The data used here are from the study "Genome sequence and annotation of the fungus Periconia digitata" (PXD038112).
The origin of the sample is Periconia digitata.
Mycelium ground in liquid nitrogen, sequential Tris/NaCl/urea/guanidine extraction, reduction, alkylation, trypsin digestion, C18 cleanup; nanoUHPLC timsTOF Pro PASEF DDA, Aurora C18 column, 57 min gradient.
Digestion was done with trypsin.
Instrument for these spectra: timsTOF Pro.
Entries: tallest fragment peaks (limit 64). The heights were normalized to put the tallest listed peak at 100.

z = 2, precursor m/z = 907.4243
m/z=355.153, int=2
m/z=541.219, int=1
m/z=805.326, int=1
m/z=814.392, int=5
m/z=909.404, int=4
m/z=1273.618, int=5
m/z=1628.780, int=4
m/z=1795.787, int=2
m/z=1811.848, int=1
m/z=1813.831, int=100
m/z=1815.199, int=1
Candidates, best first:
- DAPEQPTDDSVAESKPK: about even
Marked peaks:
814.392	y15++
1273.618	y12
541.219	b5